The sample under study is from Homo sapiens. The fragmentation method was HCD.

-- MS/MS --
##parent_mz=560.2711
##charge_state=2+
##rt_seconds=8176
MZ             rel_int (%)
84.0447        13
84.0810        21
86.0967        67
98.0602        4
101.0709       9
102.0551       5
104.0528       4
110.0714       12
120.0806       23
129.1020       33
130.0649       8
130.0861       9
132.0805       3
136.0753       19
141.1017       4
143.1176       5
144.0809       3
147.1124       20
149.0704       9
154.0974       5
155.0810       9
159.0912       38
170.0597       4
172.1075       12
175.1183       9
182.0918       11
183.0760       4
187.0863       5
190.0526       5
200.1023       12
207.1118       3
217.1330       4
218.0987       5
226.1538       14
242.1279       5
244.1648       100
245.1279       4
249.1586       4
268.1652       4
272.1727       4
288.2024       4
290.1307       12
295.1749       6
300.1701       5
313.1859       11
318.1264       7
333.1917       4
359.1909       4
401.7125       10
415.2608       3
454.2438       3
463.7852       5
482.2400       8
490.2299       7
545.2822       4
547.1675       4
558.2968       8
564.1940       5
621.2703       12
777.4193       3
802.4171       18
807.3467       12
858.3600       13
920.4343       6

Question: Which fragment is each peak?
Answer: 147.1124 = y1; 244.1648 = y2; 359.1909 = y3; 490.2299 = y4; 621.2703 = y5; 807.3467 = y6; 920.4343 = y7; 200.1023 = b2; 313.1859 = b3; 129.1020 = y1-H2O; 130.0861 = y1-NH3; 226.1538 = y2-H2O; 182.0918 = b2-H2O; 183.0760 = b2-NH3; 295.1749 = b3-H2O; 482.2400 = b4-NH3; 858.3600 = b7-H2O; 101.0709 = a1; 172.1075 = a2; 272.1727 = int. IW-CO; 290.1307 = int. WM-CO; 300.1701 = int. IW; 318.1264 = int. WM; 564.1940 = int. WMMD; 84.0447 = imm Q-NH3; 84.0810 = imm K-NH3; 86.0967 = imm L/I; 104.0528 = imm M; 159.0912 = imm W

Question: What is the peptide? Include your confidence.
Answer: {"QAIWMMDPK": "very high"}

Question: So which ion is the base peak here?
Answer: Peak at m/z 244.1648, assigned y2: the last 2 residues (PK), charge 1+.